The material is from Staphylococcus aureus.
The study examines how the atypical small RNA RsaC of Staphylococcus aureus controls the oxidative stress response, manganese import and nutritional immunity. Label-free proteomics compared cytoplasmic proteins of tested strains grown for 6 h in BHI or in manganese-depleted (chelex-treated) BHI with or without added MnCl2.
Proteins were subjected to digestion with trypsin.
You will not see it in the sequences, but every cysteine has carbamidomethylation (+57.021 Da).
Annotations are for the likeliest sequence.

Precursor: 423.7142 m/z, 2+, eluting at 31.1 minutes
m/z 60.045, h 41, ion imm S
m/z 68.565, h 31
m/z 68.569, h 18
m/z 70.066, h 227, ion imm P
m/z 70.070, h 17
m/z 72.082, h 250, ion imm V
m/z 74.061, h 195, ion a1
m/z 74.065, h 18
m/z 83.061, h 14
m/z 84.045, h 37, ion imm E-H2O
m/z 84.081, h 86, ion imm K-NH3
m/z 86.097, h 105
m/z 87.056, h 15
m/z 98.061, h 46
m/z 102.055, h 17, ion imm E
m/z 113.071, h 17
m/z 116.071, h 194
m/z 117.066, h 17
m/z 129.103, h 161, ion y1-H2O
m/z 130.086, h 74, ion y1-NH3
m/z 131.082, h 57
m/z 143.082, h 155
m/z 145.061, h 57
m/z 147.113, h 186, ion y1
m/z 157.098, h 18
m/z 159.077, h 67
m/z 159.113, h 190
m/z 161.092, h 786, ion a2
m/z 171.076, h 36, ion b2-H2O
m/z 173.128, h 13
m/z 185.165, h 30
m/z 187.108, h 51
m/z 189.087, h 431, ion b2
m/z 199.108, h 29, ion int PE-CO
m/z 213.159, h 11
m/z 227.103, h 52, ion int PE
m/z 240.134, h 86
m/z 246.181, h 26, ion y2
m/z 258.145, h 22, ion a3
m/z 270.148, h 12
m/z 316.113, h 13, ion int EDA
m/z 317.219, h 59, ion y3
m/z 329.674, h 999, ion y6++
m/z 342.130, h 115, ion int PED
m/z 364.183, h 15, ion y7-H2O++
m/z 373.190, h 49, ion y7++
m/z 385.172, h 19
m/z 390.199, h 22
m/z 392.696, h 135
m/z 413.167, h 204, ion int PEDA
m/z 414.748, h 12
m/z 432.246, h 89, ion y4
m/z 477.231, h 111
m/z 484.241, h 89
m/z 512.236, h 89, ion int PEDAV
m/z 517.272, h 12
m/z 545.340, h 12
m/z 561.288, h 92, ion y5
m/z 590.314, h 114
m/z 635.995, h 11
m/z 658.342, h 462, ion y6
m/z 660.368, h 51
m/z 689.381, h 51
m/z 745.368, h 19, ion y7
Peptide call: TSPEDAVK
Probability correct: 0.99
Modifications: none
Elemental formula: C35H59N9O15
Calculated monoisotopic mass: 845.4131 Da
Precursor error: +0.9 ppm
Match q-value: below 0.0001
Precursor neutral mass: 845.414 Da
Residues whose order the peaks leave open: none